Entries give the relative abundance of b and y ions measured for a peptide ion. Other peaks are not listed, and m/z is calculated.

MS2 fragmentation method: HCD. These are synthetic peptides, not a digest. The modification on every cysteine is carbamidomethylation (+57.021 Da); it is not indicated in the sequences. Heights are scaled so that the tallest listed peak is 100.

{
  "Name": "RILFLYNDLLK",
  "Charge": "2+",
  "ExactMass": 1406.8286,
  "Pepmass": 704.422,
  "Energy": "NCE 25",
  "mz": [147.113, 260.197, 270.192, 373.281, 383.277, 403.750, 460.771, 488.308, 518.285, 530.345, 574.827, 602.351, 631.369, 643.429, 765.414, 806.492, 878.498, 920.535, 1025.567, 1035.562, 1138.651, 1148.646, 1251.735, 1261.730],
  "y": [90, 74, 4, 71, 10, 2, 6, 8, 48, 12, 21, 7, 7, 28, 8, 20, 4, 9, 4, 100, 3, 83, 9, 83],
  "ann": ["y1", "y2", "b2", "y3", "b3", "b6++", "b7++", "y4", "b8++", "b4", "b9++", "y5", "b10++", "b5", "y6", "b6", "y7", "b7", "y8", "b8", "y9", "b9", "y10", "b10"]
}

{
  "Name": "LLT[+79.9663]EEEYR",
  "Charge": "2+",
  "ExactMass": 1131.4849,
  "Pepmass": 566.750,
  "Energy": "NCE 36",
  "mz": [175.119, 227.175, 338.182, 408.189, 467.225, 596.267, 725.310, 906.324],
  "y": [49, 27, 91, 5, 45, 100, 91, 2],
  "ann": ["y1", "b2", "y2", "b3", "y3", "y4", "y5", "y6"]
}

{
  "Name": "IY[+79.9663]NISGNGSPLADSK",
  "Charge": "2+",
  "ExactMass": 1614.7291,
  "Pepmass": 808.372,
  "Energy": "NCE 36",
  "mz": [147.113, 234.145, 349.172, 357.121, 420.209, 471.164, 533.293, 584.248, 630.346, 671.280, 717.378, 774.399, 888.442, 945.464, 1032.496, 1145.580, 1259.623],
  "y": [5, 22, 13, 57, 23, 100, 3, 6, 56, 1, 6, 13, 5, 16, 31, 3, 4],
  "ann": ["y1", "y2", "y3", "b2", "y4", "b3", "y5", "b4", "y6", "b5", "y7", "y8", "y9", "y10", "y11", "y12", "y13"]
}